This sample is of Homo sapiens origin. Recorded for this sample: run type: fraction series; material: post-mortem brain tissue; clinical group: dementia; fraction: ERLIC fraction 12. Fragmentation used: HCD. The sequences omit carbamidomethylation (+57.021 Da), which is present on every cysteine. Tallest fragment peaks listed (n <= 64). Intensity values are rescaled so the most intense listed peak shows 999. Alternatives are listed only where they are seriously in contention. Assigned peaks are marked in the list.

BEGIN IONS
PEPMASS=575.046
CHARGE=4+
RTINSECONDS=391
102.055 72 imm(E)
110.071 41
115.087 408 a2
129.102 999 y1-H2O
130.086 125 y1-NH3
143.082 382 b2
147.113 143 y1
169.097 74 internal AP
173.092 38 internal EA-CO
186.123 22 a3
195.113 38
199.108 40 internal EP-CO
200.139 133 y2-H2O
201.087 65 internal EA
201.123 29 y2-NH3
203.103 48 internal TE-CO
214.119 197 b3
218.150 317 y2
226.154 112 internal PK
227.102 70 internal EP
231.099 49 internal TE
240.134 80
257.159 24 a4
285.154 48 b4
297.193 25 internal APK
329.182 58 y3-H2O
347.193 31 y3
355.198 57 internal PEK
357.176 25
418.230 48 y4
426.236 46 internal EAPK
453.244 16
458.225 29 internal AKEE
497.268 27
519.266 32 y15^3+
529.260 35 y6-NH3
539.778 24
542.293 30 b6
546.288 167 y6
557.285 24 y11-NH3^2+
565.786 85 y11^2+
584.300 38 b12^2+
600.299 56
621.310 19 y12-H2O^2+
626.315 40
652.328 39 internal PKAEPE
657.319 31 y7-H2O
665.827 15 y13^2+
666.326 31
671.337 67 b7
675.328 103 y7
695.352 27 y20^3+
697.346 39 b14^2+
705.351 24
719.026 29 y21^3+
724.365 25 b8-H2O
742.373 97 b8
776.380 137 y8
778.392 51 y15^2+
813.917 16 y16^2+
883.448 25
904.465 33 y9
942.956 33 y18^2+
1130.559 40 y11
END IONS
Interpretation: AAAAKEEAPKAEPEKTEGAAEAK, confident, 99%
Bonds covered: 17 of 22
Protein match: Brain acid soluble protein 1 (BASP1, P80723)
Location: 75-97
Neutral mass: 2296.155 Da
Stretches of unproven order: P9-K10, A11-E12, P13-E14, G18-A19